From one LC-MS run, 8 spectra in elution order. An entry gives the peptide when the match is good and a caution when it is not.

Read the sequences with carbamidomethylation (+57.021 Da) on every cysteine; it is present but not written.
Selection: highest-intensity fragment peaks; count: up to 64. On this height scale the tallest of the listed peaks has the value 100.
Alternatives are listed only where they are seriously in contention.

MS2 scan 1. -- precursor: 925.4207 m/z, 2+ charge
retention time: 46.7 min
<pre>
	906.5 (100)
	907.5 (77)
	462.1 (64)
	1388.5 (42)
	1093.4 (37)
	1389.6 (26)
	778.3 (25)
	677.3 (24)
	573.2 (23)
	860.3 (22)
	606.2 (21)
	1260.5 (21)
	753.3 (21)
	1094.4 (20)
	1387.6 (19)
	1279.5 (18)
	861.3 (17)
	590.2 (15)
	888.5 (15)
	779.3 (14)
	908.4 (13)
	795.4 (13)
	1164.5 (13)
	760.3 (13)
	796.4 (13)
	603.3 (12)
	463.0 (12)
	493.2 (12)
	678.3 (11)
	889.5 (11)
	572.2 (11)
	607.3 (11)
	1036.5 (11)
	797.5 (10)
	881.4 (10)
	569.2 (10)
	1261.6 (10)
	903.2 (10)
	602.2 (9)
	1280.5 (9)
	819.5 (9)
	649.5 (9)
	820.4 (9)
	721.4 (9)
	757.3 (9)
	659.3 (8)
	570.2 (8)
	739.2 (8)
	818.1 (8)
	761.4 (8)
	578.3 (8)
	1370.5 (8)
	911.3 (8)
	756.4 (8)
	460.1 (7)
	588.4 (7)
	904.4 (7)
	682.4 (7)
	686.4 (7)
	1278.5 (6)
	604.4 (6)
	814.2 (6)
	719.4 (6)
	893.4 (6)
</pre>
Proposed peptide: VVDEQN(deam)AGDPAYQPMSK - 80% or VVDEQ(deam)NAGDPAYQPMSK - 5%
The peaks do not settle the modification site.
Labelled peaks (top candidate):
m/z 462.1: y4
m/z 463.0: y4 isotope
m/z 572.2: y5-H2O
m/z 573.2: y5-NH3
m/z 590.2: y5
m/z 686.4: b6
m/z 739.2: b7-H2O
m/z 753.3: y6
m/z 757.3: b7
m/z 814.2: b8
m/z 911.3: b9-H2O
m/z 1036.5: y9
m/z 1093.4: y10
m/z 1094.4: y10 isotope
m/z 1164.5: y11
m/z 1260.5: b12
m/z 1261.6: b12 isotope
m/z 1279.5: y12
m/z 1280.5: y12 isotope
m/z 1370.5: b13-H2O
m/z 1388.5: b13
m/z 1389.6: b13 isotope

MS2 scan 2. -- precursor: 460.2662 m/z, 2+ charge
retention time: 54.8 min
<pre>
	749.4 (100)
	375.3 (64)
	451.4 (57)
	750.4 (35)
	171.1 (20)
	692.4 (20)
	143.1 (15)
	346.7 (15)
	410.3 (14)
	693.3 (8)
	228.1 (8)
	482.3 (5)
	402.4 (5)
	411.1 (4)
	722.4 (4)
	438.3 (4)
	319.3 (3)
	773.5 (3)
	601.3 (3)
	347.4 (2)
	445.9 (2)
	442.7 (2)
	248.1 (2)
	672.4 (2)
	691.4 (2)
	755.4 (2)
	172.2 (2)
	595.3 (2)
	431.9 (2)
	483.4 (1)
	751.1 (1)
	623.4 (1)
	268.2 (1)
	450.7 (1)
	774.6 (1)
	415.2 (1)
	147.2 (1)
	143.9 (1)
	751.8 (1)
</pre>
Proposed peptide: GLGPIYATK - 99%
Labelled peaks:
m/z 143.1: a2
m/z 171.1: b2
m/z 228.1: b3
m/z 248.1: y2
m/z 319.3: y3
m/z 346.7: y6 2+
m/z 375.3: y7 2+
m/z 410.3: a5
m/z 438.3: b5
m/z 451.4: precursor-H2O 2+
m/z 482.3: y4
m/z 483.4: y4 isotope
m/z 601.3: b6
m/z 672.4: b7
m/z 692.4: y6
m/z 693.3: y6 isotope
m/z 749.4: y7
m/z 750.4: y7 isotope
m/z 755.4: b8-H2O
m/z 773.5: b8
m/z 774.6: b8 isotope

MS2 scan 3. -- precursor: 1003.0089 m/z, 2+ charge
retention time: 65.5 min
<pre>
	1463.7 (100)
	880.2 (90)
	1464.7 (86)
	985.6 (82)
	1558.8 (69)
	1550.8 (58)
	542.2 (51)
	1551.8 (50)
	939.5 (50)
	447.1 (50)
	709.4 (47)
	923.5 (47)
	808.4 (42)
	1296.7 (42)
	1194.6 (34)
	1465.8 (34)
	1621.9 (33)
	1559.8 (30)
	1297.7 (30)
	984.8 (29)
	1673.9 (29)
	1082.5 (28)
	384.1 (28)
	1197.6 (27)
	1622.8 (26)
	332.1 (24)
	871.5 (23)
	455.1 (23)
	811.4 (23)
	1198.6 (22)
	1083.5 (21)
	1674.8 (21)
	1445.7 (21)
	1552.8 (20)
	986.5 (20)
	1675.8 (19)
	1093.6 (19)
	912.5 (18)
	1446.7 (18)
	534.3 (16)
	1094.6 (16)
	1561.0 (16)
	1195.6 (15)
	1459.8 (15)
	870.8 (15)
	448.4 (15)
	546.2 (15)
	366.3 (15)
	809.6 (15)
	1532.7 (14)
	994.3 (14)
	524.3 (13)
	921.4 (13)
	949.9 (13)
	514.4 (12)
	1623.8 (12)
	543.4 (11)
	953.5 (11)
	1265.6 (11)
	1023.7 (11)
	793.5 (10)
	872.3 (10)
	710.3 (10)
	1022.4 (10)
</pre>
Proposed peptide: VFHASPTATAVDVYVN(deam)GQK - 98%
Labelled peaks:
m/z 332.1: y3
m/z 366.3: b3-H2O
m/z 384.1: b3
m/z 447.1: y4
m/z 455.1: b4
m/z 514.4: a5
m/z 524.3: b5-H2O
m/z 542.2: b5
m/z 543.4: b5 isotope
m/z 546.2: y5
m/z 709.4: y6
m/z 710.3: y6 isotope
m/z 793.5: b8-H2O
m/z 808.4: y7
m/z 809.6: y7 isotope
m/z 811.4: b8
m/z 880.2: y17 2+
m/z 912.5: b9
m/z 923.5: y8
m/z 953.5: y18 2+
m/z 1022.4: y9
m/z 1082.5: b11
m/z 1083.5: b11 isotope
m/z 1093.6: y10
m/z 1094.6: y10 isotope
m/z 1194.6: y11
m/z 1195.6: y11 isotope
m/z 1197.6: b12
m/z 1198.6: b12 isotope
m/z 1265.6: y12
m/z 1296.7: b13
m/z 1297.7: b13 isotope
m/z 1445.7: y14-H2O
m/z 1459.8: b14
m/z 1463.7: y14
m/z 1464.7: y14 isotope
m/z 1532.7: y15-H2O
m/z 1550.8: y15
m/z 1551.8: y15 isotope
m/z 1558.8: b15
m/z 1559.8: b15 isotope
m/z 1621.9: y16
m/z 1622.8: y16 isotope
m/z 1673.9: b16
m/z 1674.8: b16 isotope

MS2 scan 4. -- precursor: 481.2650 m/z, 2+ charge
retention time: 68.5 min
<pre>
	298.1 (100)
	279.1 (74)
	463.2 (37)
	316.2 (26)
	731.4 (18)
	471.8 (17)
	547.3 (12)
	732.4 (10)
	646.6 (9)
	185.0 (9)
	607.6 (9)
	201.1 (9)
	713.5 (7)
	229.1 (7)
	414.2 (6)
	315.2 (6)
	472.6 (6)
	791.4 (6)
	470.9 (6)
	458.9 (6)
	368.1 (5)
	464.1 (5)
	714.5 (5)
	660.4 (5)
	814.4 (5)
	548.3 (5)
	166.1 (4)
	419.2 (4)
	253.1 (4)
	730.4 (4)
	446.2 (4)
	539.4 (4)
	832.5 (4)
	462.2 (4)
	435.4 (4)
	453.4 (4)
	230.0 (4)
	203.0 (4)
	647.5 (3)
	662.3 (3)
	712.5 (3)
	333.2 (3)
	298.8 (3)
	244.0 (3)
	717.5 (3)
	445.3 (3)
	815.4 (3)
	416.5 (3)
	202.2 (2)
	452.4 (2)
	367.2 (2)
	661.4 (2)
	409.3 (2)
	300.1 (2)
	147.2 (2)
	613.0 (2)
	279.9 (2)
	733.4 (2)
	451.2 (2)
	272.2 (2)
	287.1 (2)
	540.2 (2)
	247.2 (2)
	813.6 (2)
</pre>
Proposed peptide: AGDAVTLWK at M+1 - 99%
Labelled peaks:
m/z 147.2: y1
m/z 244.0: b3
m/z 316.2: y2-NH3
m/z 333.2: y2
m/z 414.2: b5
m/z 446.2: y3
m/z 471.8: precursor-H2O 2+
m/z 547.3: y4
m/z 548.3: y4 isotope
m/z 717.5: y6
m/z 814.4: b8
m/z 832.5: y7

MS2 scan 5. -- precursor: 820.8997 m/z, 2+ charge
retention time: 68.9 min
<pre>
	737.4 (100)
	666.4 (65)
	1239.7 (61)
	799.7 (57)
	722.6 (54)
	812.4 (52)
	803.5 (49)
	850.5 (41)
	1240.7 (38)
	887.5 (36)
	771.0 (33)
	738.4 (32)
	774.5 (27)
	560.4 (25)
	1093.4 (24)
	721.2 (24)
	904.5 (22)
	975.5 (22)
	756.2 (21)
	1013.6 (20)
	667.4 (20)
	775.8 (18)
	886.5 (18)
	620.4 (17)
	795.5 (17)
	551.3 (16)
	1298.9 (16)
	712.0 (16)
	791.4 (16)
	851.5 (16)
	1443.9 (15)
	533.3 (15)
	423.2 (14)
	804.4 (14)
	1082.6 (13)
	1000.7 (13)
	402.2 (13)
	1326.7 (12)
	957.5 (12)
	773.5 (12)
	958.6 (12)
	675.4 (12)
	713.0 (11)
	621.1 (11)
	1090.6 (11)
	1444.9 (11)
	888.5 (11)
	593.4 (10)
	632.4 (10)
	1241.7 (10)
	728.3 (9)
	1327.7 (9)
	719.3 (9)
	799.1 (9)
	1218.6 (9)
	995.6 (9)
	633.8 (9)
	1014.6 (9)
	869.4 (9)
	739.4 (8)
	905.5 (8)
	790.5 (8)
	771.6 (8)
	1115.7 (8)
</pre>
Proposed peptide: SLNSPEYIAN(deam)QFTR - 99%
Labelled peaks:
m/z 402.2: b4
m/z 423.2: y3
m/z 533.3: y4-H2O
m/z 551.3: y4
m/z 620.4: y10 2+
m/z 666.4: y5
m/z 667.4: y5 isotope
m/z 721.2: y12 2+
m/z 737.4: y6
m/z 738.4: y6 isotope
m/z 773.5: b7-H2O
m/z 774.5: b7-NH3
m/z 791.4: b7
m/z 812.4: precursor-H2O 2+
m/z 850.5: y7
m/z 851.5: y7 isotope
m/z 886.5: b8-H2O
m/z 904.5: b8
m/z 905.5: b8 isotope
m/z 957.5: b9-H2O
m/z 975.5: b9
m/z 1013.6: y8
m/z 1014.6: y8 isotope
m/z 1090.6: b10
m/z 1218.6: b11
m/z 1239.7: y10
m/z 1240.7: y10 isotope
m/z 1326.7: y11
m/z 1327.7: y11 isotope

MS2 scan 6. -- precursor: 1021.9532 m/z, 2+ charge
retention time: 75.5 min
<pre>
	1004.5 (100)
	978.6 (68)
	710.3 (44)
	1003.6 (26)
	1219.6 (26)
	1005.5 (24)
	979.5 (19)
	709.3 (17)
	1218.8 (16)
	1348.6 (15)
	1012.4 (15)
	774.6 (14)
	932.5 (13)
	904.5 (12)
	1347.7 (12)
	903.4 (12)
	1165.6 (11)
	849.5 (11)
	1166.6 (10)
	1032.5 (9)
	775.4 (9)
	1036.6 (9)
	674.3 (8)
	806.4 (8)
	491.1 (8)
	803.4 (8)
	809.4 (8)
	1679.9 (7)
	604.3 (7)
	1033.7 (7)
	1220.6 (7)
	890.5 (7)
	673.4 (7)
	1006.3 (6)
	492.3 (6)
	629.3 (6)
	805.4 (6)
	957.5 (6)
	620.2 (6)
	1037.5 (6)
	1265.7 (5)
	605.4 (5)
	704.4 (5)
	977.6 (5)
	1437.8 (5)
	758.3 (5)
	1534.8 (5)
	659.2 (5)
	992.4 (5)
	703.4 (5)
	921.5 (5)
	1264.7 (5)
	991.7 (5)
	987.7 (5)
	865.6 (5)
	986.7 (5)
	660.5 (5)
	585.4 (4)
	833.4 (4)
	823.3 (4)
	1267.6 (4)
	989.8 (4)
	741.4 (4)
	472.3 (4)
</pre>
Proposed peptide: QYDTWEWEETNNVQAK at M+2 - 75% or QYDTWEWEETNN(deam)VQAK at M+1 - 10% or QYDTWEWEETN(deam)NVQAK at M+1 - 5%
The 1 Da shift has two readings: isotope or deamidation.
Labelled peaks (top candidate):
m/z 491.1: b4-NH3
m/z 673.4: y6
m/z 674.3: y11 2+
m/z 774.6: y7
m/z 775.4: y7 isotope
m/z 805.4: b6-H2O
m/z 806.4: b6-NH3
m/z 823.3: b6
m/z 903.4: y8
m/z 992.4: b7-NH3
m/z 1032.5: y9
m/z 1033.7: y9 isotope
m/z 1218.8: y10
m/z 1267.6: b9
m/z 1347.7: y11

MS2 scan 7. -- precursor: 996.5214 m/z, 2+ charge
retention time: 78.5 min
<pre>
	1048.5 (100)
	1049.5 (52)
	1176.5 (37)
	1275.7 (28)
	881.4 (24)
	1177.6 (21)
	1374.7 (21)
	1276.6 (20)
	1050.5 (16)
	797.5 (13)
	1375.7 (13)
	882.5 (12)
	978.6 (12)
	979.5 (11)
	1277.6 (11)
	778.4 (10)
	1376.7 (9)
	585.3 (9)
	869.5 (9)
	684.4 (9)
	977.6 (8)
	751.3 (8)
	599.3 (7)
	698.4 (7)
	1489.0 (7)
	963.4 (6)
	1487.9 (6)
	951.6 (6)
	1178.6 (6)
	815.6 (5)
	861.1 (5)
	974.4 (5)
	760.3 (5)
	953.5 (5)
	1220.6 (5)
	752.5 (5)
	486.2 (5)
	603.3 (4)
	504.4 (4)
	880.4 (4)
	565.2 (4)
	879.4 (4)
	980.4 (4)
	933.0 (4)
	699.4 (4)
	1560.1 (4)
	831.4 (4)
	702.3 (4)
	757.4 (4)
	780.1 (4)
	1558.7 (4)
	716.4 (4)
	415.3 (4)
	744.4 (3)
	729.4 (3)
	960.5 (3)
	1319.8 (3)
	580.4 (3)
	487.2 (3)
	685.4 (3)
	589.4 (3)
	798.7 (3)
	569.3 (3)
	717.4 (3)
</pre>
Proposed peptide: FATIAIVVKPAEGETCER at M+1 - 99%
Labelled peaks:
m/z 415.3: b4-H2O
m/z 504.4: b5
m/z 565.2: y4
m/z 589.4: a6
m/z 698.4: b7-H2O
m/z 716.4: b7
m/z 744.4: y13 2+
m/z 751.3: y6
m/z 752.5: y6 isotope
m/z 780.1: y14 2+
m/z 797.5: b8-H2O
m/z 815.6: b8
m/z 880.4: y7
m/z 1048.5: y9
m/z 1049.5: y9 isotope
m/z 1176.5: y10
m/z 1177.6: y10 isotope
m/z 1275.7: y11
m/z 1276.6: y11 isotope
m/z 1374.7: y12
m/z 1375.7: y12 isotope
m/z 1487.9: y13

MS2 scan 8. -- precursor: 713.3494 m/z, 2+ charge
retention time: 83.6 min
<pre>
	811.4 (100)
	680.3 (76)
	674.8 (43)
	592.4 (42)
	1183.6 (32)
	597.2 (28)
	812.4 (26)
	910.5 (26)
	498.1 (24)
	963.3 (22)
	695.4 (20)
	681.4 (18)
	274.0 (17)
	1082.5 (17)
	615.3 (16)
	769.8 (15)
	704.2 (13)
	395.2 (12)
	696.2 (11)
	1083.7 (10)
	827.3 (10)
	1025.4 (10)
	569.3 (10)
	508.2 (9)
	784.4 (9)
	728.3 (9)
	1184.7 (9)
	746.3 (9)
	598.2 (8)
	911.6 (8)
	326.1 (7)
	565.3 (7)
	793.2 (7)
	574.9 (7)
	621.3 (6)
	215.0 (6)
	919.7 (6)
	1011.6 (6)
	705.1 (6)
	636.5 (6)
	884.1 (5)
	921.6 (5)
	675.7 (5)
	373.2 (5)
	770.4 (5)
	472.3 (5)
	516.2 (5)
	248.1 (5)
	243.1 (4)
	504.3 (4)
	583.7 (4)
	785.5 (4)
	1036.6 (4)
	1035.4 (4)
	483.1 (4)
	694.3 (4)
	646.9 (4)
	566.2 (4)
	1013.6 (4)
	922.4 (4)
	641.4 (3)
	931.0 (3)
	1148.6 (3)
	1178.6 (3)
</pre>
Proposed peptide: EITGDVMN(deam)GLFTK - 98%
Labelled peaks:
m/z 215.0: a2
m/z 243.1: b2
m/z 248.1: y2
m/z 326.1: b3-H2O
m/z 373.2: a4
m/z 395.2: y3
m/z 498.1: b5-H2O
m/z 508.2: y4
m/z 516.2: b5
m/z 565.3: y5
m/z 592.4: y11 2+
m/z 597.2: b6-H2O
m/z 598.2: b6-H2O isotope
m/z 615.3: b6
m/z 680.3: y6
m/z 681.4: y6 isotope
m/z 704.2: precursor-H2O 2+
m/z 728.3: b7-H2O
m/z 746.3: b7
m/z 811.4: y7
m/z 812.4: y7 isotope
m/z 910.5: y8
m/z 911.6: y8 isotope
m/z 1013.6: b10-H2O
m/z 1025.4: y9
m/z 1082.5: y10
m/z 1083.7: y10 isotope
m/z 1178.6: b11
m/z 1183.6: y11
m/z 1184.7: y11 isotope

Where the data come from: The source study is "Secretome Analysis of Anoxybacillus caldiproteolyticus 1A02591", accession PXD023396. The origin of the sample is Thermaerobacillus caldiproteolyticus. Secreted proteases of a thermophilic deep-sea hydrothermal vent bacterium were surveyed to understand its role in organic nitrogen degradation. The strain was grown in casein medium and the culture supernatant proteome was analysed in a single run. The peptides result from digestion with trypsin. Mass spectrometer: LTQ Orbitrap Elite. Fragmentation method: CID. Expect fragment mass errors of up to 0.5 m/z.